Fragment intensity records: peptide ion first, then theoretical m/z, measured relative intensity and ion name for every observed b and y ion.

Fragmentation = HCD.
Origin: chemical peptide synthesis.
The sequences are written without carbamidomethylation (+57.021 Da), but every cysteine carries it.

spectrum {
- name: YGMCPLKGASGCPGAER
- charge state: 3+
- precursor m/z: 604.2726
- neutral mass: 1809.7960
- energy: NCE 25
         n   Peak m/z  Abundance        Ion
===========================================
         1    175.119         50         y1
         2    221.092        158         b2
         3    265.140        371       y5++
         4    304.162         14         y2
         5    345.155         69       y6++
         6    352.133         97         b3
         7    373.666         14       y7++
         8    375.199         30         y3
         9    417.182         42       y8++
        10    432.220         68         y4
        11    489.730         25       b9++
        12    512.163        165         b4
        13    529.273        992         y5
        14    533.246         36      b10++
        15    545.259        125      y11++
        16    561.757         34      b11++
        17    601.801         37      y12++
        18    609.216         13         b5
        19    641.773         78      b12++
        20    650.327        999      y13++
        21    689.304         57         y6
        22    722.300         60         b6
        23    730.343        708      y14++
        24    746.325        129         y7
        25    795.863        243      y15++
        26    824.374        522      y16++
        27    833.357        139         y8
        28    850.395         36         b7
        29    907.416         18         b8
        30    961.416        109        y10
        31    978.454         70         b9
        32   1065.486         35        b10
        33   1089.511         19        y11
        34   1122.507         59        b11
        35   1282.538         75        b12
}

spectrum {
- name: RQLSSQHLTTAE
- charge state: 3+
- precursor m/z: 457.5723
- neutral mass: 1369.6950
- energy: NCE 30
         n   Peak m/z  Abundance        Ion
===========================================
         1    148.060        999         y1
         2    219.098        169         y2
         3    243.145         22       b4++
         4    285.167         48         b2
         5    419.220        817       b7++
         6    475.762        542       b8++
         7    526.286        312       b9++
         8    576.810        173      b10++
         9    612.328         72      b11++
        10    700.374        354         b6
        11    837.433        166         b7
}

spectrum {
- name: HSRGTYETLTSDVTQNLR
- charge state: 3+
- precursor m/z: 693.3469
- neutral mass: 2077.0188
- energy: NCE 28
         n   Peak m/z  Abundance        Ion
===========================================
         1    175.119        279         y1
         2    365.714         73       y6++
         3    402.246         67         y3
         4    416.191        255       b7++
         5    466.715        888       b8++
         6    523.257        851       b9++
         7    573.781        520      b10++
         8    617.297         78      b11++
         9    631.352        662         y5
        10    674.810        688      b12++
        11    702.332        459         b6
        12    724.344        105      b13++
        13    730.421        491         y6
        14    831.374        268         b7
        15    845.448        605         y7
        16    932.480        999         y8
        17   1033.527        963         y9
        18   1045.506        126         b9
}

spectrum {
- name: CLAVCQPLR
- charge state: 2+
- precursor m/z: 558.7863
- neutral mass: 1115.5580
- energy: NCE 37
         n   Peak m/z  Abundance        Ion
===========================================
         1    175.119        175         y1
         2    257.161         30       y4++
         3    274.122        237         b2
         4    345.159        377         b3
         5    385.256        145         y3
         6    513.314         42         y4
         7    673.345        448         y5
         8    772.413        410         y6
         9    843.451        999         y7
        10    956.535         37         y8
}

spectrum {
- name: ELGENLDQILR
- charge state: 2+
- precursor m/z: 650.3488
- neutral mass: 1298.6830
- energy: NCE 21
         n   Peak m/z  Abundance        Ion
===========================================
         1    175.119        526         y1
         2    243.134        331         b2
         3    288.203        487         y2
         4    300.155         56         b3
         5    401.287        263         y3
         6    429.198        120         b4
         7    436.253         61       y7++
         8    500.775         49       y8++
         9    529.285        243       y9++
        10    529.346        188         y4
        11    543.241         61         b5
        12    585.828        107      y10++
        13    644.373        999         y5
        14    656.325         96         b6
        15    757.457        366         y6
        16    771.352         48         b7
        17    871.500        577         y7
        18    899.411         22         b8
        19   1000.542         68         y8
        20   1012.495         46         b9
        21   1057.564        585         y9
        22   1125.579         55        b10
}

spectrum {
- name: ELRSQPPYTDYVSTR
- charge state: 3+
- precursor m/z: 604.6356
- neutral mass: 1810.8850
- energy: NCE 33
         n   Peak m/z  Abundance        Ion
===========================================
         1    175.119         78         y1
         2    231.637          3       y4++
         3    276.167         24         y2
         4    307.666         70       b5++
         5    313.169          9       y5++
         6    356.193        287       b6++
         7    363.199        263         y3
         8    399.235         25         b3
         9    404.719        200       b7++
        10    462.267        297         y4
        11    486.267         77         b4
        12    536.775         35       b9++
        13    551.264         48       y9++
        14    594.288         12      b10++
        15    599.791        298      y10++
        16    614.326        999         b5
        17    625.330        466         y5
        18    675.820         13      b11++
        19    711.378         61         b6
        20    725.354          4      b12++
        21    740.357        334         y6
        22    785.386         22      y13++
        23    841.405        461         y7
        24    971.495         89         b8
        25   1004.468        158         y8
        26   1072.542         10         b9
        27   1101.521        187         y9
        28   1187.569         68        b10
        29   1198.574         13        y10
        30   1350.632          9        b11
}

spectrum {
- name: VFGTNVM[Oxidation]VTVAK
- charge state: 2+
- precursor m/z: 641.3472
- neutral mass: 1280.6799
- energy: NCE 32
         n   Peak m/z  Abundance        Ion
===========================================
         1    147.113        227         y1
         2    218.150        449         y2
         3    247.144        711         b2
         4    304.166        231         b3
         5    317.218        185         y3
         6    332.689          8       y6++
         7    382.223         33       y7++
         8    405.213         42         b4
         9    418.266        484         y4
        10    439.244         38       y8++
        11    489.768         60       y9++
        12    517.334        292         y5
        13    519.256         92         b5
        14    591.813        105      y11++
        15    664.370        560         y6
        16    763.438        296         y7
        17    765.360         39         b7
        18    864.428          6         b8
        19    877.481        348         y8
        20    965.476         13         b9
        21    978.529        157         y9
        22   1035.550        999        y10
        23   1064.544          5        b10
        24   1182.619        131        y11
}

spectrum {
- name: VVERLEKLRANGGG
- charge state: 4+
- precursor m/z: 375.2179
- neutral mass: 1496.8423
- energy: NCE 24
         n   Peak m/z  Abundance        Ion
===========================================
         1    133.061        101         y2
         2    190.082         30         y3
         3    199.144         95         b2
         4    323.203         28      b8+++
         5    433.909        440     y12+++
         6    436.930         46     b11+++
         7    455.937        173     b12+++
         8    466.932        999     y13+++
         9    474.944        107     b13+++
        10    531.263         27         y6
        11    585.839         16      y11++
        12    644.347         35         y7
        13    650.360         37      y12++
        14    654.891         23      b11++
        15    683.402         25      b12++
        16    726.414         14         b6
}

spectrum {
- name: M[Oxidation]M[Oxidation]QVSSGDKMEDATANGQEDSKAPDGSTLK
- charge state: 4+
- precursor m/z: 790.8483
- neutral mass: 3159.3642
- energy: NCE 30
         n   Peak m/z  Abundance        Ion
===========================================
         1    147.113        276         y1
         2    260.197        141         y2
         3    295.078        660         b2
         4    359.193         75       y7++
         5    361.245         67         y3
         6    423.137        430         b3
         7    498.710         55       b9++
         8    502.275        193      y10++
         9    505.298        423         y5
        10    522.205        441         b4
        11    559.788         99      y11++
        12    564.230         96      b10++
        13    624.309         95      y12++
        14    628.751        160      b11++
        15    686.265        129      b12++
        16    716.849        225      y14++
        17    717.378        999         y7
        18    721.783         75      b13++
        19    773.871        403      y15++
        20    788.415        532         y8
        21    809.389        413      y16++
        22    822.375        142     y24+++
        23    851.385        263     y25+++
        24    859.913        387      y17++
        25    868.318         89         b8
        26    880.396        579     y26+++
        27    895.432        463      y18++
        28    913.419        434     y27+++
        29    952.945        389      y19++
        30    956.105        260     y28+++
        31   1003.542        117        y10
        32   1017.467        352      y20++
        33   1082.987        200      y21++
        34   1118.569        151        y11
        35   1247.611        103        y12
}

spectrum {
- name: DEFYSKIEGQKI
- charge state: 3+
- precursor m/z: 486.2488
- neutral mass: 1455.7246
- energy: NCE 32
         n   Peak m/z  Abundance        Ion
===========================================
         1    132.102        372         y1
         2    245.077        999         b2
         3    260.197        327         y2
         4    344.205         21       y6++
         5    388.255         17         y3
         6    392.145         94         b3
         7    408.253        143       y7++
         8    445.277        226         y4
         9    451.769        436       y8++
        10    533.301        626       y9++
        11    555.209         10         b4
        12    574.320        266         y5
        13    606.835        412      y10++
        14    671.356         14      y11++
        15    687.404        196         y6
        16    815.499         60         y7
        17    902.531        193         y8
        18   1065.594         24         y9
}

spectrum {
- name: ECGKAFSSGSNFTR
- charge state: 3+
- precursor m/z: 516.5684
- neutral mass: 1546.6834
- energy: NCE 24
         n   Peak m/z  Abundance        Ion
===========================================
         1    175.119         94         y1
         2    212.121         41       y3++
         3    269.143        135       y4++
         4    273.621          5       b5++
         5    276.167        311         y2
         6    290.081        123         b2
         7    312.659        156       y5++
         8    341.169        153       y6++
         9    347.155         24       b6++
        10    384.685        253       y7++
        11    390.671         16       b7++
        12    423.235        734         y3
        13    428.201        162       y8++
        14    434.187         26       b8++
        15    462.698         16       b9++
        16    475.197         12         b4
        17    501.736         28       y9++
        18    506.214         21      b10++
        19    537.278        806         y4
        20    546.234         24         b5
        21    563.235          9      b11++
        22    601.302         42      y11++
        23    624.310        568         y5
        24    629.812        893      y12++
        25    636.769          6      b12++
        26    681.331        999         y6
        27    693.302         52         b6
        28    709.828        200      y13++
        29    768.363        532         y7
        30    780.334         52         b7
        31    855.396        222         y8
        32    867.367         18         b8
        33    924.388         18         b9
        34   1002.464         26         y9
        35   1011.420          8        b10
        36   1073.501         31        y10
}